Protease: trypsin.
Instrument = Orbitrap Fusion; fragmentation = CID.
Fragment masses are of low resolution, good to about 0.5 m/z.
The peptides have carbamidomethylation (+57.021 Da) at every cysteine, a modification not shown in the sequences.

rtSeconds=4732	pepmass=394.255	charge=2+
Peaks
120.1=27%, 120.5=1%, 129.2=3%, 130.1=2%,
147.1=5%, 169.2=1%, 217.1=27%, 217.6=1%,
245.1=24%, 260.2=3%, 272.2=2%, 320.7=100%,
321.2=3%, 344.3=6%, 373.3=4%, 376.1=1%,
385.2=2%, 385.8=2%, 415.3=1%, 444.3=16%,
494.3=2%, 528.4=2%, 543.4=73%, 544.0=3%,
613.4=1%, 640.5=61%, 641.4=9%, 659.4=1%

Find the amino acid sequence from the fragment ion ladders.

The precursor's neutral mass is 786.495 Da, given m/z 394.255 and charge 2+.

y fragments, read from the C-terminus, starting with one water and one proton (19.018):
y1 147.1: +128.1 = K/Q
y2 260.2: +113.1 = L/I
y3 373.3: +113.1 = L/I
y4 444.3: +71.0 = A
y5 543.4: +99.1 = V
y6 640.5: +97.1 = P
From: last y ion; to: whole peptide (MH+); difference: 147.0 = F

Beginning at a proton (1.007), read the b ions from the N-terminus:
b2 245.1: +244.1 = perhaps D + E, or F + P, or L/I + M, or M(+15.99) + P (order unknown)
b3 344.3: +99.2 = V
b5 528.4: +184.1 = perhaps A + L/I, or P + S (order unknown)
The gap from the last b ion to the whole peptide (MH+, less water) is 241.1, which corresponds to perhaps K/Q + L/I (order unknown)

Sequence matched: FPVALLK (theoretical mass 786.500 Da). The steps do not tell L from I or K from Q, so the letters chosen there are not shown by the ladders.

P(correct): 99%
Ion assignments:
y6^2	320.7
y5	543.4
y6	640.5
a2	217.1
b2	245.1
y4	444.3
b3	344.3
y1	147.1
y3	373.3
y2	260.2
y1-18	129.2
b5	528.4